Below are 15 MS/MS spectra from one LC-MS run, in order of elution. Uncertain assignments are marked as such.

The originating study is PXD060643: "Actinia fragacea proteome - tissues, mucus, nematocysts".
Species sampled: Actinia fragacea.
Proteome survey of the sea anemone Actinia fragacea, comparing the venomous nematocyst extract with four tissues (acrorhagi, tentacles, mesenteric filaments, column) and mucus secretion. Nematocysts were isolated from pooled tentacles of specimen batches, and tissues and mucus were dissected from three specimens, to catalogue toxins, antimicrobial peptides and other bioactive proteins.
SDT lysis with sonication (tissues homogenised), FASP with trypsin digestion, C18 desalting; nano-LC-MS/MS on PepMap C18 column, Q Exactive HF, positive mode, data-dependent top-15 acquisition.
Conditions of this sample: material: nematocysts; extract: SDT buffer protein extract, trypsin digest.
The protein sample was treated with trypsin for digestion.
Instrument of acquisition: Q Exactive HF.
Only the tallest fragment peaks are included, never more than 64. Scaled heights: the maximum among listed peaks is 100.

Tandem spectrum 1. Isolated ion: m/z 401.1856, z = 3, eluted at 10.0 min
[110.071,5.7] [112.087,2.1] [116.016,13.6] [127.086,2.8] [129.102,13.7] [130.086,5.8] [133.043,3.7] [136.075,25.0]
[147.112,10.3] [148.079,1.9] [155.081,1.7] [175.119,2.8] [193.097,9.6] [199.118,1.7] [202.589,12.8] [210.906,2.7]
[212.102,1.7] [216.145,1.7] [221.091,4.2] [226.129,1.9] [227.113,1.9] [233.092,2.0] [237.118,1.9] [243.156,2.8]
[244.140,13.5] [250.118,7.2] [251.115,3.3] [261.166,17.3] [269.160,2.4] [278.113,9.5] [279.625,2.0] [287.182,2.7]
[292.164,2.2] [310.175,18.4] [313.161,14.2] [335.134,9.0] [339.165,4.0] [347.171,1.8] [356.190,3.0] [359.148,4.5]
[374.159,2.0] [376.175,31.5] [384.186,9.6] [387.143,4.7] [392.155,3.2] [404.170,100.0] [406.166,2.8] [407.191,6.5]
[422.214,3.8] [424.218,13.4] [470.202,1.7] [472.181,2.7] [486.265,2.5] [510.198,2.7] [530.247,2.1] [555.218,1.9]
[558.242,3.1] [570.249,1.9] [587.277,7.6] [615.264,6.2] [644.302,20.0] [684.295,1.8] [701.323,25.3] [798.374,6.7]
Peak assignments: none made
Sequence: none found

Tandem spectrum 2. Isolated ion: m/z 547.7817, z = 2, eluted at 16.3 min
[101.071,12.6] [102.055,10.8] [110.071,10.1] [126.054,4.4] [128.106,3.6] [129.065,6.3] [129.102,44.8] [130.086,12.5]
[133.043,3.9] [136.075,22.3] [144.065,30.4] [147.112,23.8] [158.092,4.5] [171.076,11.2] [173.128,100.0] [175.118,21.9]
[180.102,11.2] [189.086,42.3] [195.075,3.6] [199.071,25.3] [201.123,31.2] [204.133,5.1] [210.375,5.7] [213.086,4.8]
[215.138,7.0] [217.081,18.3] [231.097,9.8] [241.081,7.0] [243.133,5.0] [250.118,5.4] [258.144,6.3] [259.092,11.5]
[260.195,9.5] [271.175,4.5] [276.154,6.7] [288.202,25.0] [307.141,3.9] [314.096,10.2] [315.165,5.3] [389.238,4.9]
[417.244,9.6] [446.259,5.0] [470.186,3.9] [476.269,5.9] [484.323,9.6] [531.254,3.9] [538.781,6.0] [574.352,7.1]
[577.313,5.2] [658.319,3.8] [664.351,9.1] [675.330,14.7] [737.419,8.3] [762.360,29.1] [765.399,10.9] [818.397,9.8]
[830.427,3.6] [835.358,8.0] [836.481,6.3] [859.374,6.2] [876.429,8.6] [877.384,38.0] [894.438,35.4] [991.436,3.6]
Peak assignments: none made
Sequence: no peptide assigned

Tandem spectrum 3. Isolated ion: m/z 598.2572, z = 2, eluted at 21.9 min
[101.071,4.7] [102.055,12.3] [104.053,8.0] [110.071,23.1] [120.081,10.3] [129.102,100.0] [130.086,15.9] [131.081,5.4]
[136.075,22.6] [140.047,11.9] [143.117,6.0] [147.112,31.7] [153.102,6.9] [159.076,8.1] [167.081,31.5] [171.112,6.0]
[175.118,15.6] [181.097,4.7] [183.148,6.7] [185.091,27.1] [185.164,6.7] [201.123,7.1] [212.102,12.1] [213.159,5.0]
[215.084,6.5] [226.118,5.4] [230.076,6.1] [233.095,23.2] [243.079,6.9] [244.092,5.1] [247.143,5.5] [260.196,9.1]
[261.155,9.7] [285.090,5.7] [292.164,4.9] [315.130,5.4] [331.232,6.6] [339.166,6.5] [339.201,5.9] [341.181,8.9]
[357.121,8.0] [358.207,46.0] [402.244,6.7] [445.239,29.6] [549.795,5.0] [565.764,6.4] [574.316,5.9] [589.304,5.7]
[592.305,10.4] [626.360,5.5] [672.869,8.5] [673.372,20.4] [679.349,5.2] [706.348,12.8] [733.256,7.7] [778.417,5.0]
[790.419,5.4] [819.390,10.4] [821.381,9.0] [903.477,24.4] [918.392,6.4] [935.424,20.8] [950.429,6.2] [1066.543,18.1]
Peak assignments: imm E (102.055), y1-H2O (129.102), y1-NH3 (130.086), y1 (147.112), y2 (260.196), y3 (331.232), y5 (574.316)
Sequence: ATEC(cam)C(cam)NEAIK (confidence 0.80)

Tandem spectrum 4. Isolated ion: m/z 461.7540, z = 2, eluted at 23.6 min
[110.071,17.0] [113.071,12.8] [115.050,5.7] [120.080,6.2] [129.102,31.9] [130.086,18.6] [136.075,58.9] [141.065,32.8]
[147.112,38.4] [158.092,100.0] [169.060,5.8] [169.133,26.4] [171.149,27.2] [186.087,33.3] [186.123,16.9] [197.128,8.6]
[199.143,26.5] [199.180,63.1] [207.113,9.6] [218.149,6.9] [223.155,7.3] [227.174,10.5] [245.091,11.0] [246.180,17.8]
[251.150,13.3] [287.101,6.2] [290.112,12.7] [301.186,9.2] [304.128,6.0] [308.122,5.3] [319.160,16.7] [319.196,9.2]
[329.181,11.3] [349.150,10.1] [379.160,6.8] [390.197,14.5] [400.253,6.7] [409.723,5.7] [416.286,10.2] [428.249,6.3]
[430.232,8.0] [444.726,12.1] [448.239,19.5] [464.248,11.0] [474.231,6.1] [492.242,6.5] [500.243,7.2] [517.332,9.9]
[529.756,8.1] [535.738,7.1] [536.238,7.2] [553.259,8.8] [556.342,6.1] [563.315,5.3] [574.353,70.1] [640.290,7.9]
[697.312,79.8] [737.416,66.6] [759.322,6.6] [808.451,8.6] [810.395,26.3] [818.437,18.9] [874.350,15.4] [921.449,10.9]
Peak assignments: none made
Sequence: no confident match

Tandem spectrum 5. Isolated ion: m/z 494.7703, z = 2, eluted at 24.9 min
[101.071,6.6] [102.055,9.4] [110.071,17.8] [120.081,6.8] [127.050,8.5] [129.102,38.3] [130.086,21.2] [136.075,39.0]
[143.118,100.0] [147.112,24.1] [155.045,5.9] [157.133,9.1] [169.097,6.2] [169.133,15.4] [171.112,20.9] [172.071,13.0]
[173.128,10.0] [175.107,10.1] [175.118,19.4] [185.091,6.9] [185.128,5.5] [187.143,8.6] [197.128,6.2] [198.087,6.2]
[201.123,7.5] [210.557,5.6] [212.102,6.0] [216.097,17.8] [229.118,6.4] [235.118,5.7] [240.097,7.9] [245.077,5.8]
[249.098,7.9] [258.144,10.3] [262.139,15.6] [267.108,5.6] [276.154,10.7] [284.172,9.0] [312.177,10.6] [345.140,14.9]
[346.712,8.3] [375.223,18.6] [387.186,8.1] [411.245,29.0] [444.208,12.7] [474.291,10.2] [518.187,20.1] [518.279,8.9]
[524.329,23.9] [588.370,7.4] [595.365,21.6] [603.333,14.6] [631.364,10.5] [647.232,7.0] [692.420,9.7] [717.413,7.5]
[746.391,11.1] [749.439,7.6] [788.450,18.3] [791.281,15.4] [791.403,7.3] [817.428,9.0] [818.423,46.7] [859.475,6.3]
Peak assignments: imm Q (101.071), imm E (102.055), y1-H2O (129.102), y1-NH3 (130.086), a2 (143.118), y1 (147.112), b2 (171.112), b3 (258.144), y2 (262.139), SQE internal (345.140), y3 (375.223), SQEV internal (444.208), y4 (474.291), y5 (603.333), y7 (818.423)
Sequence: GISQEVIDK (confidence 0.98)
Elemental formula: C42H73N11O16
Intensity explained: 40%
Probable second peptide in the scan: GNADLLEEK (2+, m/z 494.75): b2 (172.071), y2 (276.154), y4 (518.279), y5 (631.364), y6 (746.391), y7 (817.428)

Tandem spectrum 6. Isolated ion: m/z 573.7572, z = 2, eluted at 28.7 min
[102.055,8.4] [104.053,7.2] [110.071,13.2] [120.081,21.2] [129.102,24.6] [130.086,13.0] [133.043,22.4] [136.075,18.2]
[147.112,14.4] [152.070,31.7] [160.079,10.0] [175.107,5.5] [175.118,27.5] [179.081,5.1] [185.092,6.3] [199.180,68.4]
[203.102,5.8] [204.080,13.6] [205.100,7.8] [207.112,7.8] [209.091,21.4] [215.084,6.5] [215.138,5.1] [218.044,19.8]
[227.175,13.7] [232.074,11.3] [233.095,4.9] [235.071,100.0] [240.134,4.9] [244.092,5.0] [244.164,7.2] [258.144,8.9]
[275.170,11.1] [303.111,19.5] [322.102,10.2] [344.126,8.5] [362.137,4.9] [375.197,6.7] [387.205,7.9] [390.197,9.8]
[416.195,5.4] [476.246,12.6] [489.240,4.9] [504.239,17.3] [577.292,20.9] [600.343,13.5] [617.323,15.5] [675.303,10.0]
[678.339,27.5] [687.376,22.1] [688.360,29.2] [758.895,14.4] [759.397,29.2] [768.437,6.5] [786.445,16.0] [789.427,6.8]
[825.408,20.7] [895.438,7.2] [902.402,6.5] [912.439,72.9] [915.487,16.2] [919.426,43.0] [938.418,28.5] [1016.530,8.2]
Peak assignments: none made
Sequence: no reliable match
Some peaks fit a peptide that may have been co-isolated: IIC(cam)AALNDQK (2+, m/z 573.30): y1 (147.112), b2 (227.175), y2 (275.170), b3 (387.205), y3 (390.197), y4 (504.239), y5 (617.323), y6 (688.360), y7 (759.397), y8 (919.426)

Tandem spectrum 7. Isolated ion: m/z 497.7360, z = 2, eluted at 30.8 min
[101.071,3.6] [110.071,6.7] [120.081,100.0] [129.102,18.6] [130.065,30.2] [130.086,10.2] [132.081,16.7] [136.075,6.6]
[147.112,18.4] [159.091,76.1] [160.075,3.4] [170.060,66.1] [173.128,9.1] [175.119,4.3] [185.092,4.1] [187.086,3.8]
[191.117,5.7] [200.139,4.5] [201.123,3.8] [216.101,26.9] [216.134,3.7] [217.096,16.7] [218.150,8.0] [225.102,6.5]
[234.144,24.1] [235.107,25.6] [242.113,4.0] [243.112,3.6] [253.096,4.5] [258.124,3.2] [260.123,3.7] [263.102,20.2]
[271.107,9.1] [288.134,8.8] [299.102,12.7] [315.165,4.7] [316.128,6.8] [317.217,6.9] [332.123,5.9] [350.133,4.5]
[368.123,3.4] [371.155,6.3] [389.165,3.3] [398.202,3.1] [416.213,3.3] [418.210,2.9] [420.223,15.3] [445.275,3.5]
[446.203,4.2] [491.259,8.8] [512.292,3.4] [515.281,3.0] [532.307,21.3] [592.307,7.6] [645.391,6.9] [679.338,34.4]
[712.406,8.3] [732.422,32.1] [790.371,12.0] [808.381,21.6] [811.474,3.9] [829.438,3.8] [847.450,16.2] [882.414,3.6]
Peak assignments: none made
Sequence: none found
Some peaks fit a peptide that may have been co-isolated: FDSLSQVAK (2+, m/z 497.76): y1 (147.112), y2 (218.150), b2 (263.102), y3 (317.217), b3 (350.133), y4 (445.275), y5 (532.307), y6 (645.391), y7 (732.422), y8 (847.450)

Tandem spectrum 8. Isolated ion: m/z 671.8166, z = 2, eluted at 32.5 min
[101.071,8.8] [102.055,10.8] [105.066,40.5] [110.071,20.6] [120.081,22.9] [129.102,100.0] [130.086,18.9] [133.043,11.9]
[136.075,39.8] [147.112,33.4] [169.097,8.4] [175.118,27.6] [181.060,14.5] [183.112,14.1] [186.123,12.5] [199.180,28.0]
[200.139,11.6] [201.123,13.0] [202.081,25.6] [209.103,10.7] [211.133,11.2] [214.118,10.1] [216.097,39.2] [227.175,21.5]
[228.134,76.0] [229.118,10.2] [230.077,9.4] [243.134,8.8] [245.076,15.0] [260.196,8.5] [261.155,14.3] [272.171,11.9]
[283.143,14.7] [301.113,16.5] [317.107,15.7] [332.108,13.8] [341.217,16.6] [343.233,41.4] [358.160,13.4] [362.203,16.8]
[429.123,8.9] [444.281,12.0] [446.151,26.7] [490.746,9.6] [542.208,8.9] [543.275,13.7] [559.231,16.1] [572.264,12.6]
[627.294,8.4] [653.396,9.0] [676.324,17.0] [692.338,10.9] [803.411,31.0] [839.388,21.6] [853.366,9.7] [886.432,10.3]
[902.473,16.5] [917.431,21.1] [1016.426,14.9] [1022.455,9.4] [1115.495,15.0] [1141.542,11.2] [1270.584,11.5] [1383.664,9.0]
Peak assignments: none made
Sequence: no peptide assigned

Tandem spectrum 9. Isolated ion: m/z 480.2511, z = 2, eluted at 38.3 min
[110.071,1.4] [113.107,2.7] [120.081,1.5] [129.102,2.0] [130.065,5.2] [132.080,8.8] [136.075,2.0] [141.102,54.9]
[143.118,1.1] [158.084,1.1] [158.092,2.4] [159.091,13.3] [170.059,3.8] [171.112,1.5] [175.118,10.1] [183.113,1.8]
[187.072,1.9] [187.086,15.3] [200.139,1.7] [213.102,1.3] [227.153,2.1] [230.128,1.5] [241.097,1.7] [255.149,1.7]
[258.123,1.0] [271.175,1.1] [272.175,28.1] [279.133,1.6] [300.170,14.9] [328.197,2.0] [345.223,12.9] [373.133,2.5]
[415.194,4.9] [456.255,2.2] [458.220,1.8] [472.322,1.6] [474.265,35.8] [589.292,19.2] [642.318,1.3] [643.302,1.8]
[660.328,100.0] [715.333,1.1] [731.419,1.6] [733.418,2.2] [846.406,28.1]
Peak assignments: y1-NH3 (158.092), imm W (159.091), y1 (175.118), a2 (272.175), b2 (300.170), b3 (415.194), y6-H2O (642.318), b5 (643.302), y6 (660.328), y7 (846.406)
Sequence: LWDDLAAR (confidence 0.70)

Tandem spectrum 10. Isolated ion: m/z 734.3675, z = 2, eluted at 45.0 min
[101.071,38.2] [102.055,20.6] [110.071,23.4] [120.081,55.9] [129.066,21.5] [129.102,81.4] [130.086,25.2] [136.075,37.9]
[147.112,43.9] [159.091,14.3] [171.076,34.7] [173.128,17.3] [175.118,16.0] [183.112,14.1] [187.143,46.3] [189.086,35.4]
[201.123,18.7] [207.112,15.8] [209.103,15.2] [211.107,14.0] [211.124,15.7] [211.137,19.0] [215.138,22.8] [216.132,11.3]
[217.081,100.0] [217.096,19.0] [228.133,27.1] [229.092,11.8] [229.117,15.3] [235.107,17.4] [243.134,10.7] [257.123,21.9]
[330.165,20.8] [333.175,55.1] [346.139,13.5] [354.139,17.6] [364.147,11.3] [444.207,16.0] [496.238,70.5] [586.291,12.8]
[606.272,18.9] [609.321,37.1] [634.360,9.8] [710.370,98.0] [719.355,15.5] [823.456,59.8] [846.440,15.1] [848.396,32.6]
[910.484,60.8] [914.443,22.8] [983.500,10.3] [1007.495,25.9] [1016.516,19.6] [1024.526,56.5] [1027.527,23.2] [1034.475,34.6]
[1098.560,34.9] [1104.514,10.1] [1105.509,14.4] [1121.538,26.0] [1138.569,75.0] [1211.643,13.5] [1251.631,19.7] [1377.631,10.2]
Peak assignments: none made
Sequence: no confident match

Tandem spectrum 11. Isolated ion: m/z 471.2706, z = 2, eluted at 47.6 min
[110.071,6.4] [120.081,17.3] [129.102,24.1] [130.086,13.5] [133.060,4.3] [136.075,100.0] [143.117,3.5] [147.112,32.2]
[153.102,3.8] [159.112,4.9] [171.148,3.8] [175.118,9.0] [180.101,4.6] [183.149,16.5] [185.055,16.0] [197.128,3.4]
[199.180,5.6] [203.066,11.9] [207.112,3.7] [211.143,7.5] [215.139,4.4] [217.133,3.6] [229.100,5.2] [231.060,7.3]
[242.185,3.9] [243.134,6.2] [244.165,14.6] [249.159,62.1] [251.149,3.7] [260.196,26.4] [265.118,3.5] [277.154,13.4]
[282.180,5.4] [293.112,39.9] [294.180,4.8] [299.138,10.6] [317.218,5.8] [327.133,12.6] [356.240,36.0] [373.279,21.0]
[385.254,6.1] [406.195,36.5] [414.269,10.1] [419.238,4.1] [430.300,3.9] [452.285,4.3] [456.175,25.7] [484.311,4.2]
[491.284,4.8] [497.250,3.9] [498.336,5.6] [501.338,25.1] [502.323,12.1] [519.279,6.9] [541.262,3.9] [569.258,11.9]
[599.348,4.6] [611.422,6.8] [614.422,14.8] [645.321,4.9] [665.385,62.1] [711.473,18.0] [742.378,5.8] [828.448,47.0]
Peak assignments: y1-H2O (129.102), y1-NH3 (130.086), y1 (147.112), a2 (203.066), b2 (231.060), y2-H2O (242.185), y2 (260.196), PIA internal (282.180), y3 (317.218), y7(2+) (356.240), y4 (430.300), PIALG internal (452.285), y5-NH3 (484.311), y5 (501.338), y6 (614.422), y7 (711.473)
Sequence: DDPIALGIK (confidence 0.99)
Elemental formula: C42H72N10O14
Intensity explained: 26%
Source protein: Translation elongation factor 2-like (LOC116294198, A0A6P8HY58)
Probable second peptide in the scan: IYYELLK (2+, m/z 471.27): b2 (277.154), y3 (373.279), y4 (502.323), b4 (569.258), y5 (665.385), y6 (828.448)

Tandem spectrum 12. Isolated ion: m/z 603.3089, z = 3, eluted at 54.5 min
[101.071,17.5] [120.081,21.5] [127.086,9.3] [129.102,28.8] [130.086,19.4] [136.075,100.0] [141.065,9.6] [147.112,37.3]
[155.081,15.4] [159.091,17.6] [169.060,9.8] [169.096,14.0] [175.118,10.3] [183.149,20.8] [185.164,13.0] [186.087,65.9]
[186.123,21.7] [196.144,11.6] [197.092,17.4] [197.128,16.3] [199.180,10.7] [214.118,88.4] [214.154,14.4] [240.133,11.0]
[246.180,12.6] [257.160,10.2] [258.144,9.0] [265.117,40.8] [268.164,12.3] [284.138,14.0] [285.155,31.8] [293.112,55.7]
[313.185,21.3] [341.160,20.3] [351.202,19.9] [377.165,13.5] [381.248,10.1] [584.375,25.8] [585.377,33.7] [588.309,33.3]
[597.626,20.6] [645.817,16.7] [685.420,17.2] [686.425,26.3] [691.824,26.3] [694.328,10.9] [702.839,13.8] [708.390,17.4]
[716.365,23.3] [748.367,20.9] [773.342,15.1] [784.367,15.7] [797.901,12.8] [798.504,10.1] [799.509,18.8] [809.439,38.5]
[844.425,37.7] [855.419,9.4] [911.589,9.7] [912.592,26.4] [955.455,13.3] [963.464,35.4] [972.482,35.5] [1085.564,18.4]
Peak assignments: none made
Sequence: unidentified
Some peaks fit a peptide that may have been co-isolated: ANVVGPWIQQQGENLR (3+, m/z 603.65): y1 (175.118), b2 (186.087), b3 (285.155), y5 (588.309), y6 (716.365), y7 (844.425), y8 (972.482), y9 (1085.564)

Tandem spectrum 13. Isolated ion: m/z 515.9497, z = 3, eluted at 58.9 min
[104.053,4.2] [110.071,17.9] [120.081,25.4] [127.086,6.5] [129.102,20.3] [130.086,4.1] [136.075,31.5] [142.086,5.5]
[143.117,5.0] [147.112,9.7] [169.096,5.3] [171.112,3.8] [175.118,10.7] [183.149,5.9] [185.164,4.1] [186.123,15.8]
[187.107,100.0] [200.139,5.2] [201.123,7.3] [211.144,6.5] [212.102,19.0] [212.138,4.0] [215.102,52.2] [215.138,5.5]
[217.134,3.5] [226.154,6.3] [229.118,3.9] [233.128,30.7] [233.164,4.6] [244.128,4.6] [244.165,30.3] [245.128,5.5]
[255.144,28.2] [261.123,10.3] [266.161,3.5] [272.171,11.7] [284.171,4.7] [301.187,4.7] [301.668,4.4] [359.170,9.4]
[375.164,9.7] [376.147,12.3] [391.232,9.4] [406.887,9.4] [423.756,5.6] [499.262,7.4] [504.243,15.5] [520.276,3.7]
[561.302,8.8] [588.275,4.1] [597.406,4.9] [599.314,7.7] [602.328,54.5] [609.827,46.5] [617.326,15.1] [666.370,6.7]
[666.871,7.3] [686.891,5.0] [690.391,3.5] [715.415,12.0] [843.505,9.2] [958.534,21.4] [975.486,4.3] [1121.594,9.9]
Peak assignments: none made
Sequence: no peptide assigned

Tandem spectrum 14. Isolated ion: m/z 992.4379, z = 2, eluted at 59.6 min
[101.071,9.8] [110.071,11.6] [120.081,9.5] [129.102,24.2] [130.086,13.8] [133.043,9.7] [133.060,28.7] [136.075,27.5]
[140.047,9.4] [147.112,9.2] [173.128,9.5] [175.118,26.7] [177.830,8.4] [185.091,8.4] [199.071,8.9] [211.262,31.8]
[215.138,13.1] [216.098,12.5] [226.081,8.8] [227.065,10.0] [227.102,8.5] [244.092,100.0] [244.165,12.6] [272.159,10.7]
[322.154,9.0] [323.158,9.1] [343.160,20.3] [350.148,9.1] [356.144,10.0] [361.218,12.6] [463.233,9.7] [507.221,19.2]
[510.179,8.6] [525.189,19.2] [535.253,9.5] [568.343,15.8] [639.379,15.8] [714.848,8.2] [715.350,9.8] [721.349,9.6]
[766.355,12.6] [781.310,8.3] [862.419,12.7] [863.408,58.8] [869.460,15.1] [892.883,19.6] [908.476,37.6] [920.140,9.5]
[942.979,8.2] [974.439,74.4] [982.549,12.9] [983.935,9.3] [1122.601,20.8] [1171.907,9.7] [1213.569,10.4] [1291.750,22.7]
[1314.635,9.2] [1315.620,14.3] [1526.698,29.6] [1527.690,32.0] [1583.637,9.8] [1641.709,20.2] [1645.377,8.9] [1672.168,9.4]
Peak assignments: imm Q (101.071), y1-H2O (129.102), y1-NH3 (130.086), imm Y (136.075), y1 (147.112), a2 (216.098), b2-H2O (226.081), b2-NH3 (227.065), b2 (244.092), b3 (343.160), y4 (507.221), y6 (721.349), p-NH3(2+) (983.935), y10 (1213.569), y13 (1526.698), y13 iso1 (1527.690), y14 (1641.709)
Sequence: DQVDPDTSYELTIDNMK (confidence 0.90)
Elemental formula: C83H130N20O34S
Intensity explained: 33%
Source protein: E3 ubiquitin-protein ligase rnf213-alpha-like (LOC116300627, A0A6P8IF88)

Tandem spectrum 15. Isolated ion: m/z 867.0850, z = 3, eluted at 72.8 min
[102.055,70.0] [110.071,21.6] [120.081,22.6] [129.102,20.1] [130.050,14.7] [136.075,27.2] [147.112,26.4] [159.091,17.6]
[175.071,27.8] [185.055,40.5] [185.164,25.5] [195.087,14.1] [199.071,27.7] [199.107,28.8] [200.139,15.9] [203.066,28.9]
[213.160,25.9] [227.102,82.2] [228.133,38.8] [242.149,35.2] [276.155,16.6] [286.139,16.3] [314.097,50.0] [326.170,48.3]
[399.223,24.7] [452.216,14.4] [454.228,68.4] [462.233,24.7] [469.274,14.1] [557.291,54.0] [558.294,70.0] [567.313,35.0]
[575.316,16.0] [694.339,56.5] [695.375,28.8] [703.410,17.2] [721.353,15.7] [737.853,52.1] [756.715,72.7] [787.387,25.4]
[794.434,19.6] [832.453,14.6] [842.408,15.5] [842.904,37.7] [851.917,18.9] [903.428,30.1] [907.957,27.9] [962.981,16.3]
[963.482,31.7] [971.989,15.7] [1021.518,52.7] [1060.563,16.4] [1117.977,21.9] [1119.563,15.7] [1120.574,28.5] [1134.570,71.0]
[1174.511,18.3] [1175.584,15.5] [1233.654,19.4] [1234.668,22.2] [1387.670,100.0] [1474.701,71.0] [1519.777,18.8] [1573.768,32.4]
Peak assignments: none made
Sequence: unknown